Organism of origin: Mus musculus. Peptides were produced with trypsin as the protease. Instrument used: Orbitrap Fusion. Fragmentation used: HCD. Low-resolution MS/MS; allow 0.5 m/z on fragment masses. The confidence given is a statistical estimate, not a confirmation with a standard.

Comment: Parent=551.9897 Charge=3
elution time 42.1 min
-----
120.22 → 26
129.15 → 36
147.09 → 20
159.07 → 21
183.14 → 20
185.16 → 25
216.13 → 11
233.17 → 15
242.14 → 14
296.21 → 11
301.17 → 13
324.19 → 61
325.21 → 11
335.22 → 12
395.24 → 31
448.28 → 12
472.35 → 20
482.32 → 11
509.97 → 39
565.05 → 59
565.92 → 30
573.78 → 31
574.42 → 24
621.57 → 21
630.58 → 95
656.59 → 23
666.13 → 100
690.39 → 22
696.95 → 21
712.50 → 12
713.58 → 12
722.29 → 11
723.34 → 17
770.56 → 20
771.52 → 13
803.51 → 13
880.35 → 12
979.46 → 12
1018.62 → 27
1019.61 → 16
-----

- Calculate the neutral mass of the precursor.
  Result 1652.947 Da; calc: (m/z − 1.00728) × 3.

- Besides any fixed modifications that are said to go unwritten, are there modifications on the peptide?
  Yes, it has cyclisation to pyroglutamate on the N-terminus.

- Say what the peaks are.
  147.09 y1, 690.39 y6, 803.51 y7, 1018.62 y9, 509.97 y9++, 573.78 y10++, 630.58 y11++, 666.13 y12++, 722.29 y13++, 324.19 b3, 395.24 b4, 723.34 b7, 129.15 y1-H2O, 565.05 y10-H2O++, 621.57 y11-H2O++, 183.14 a2, 296.21 a3, 1019.61 y9 13C

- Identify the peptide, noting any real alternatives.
  [Gln->pyro-Glu]-QVLALQSQLADTKKK
Confidence: 99%

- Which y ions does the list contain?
  y1, y6, y7, y9, y10, y11, y12 and y13.

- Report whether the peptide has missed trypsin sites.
  2 missed: after K13 and K14.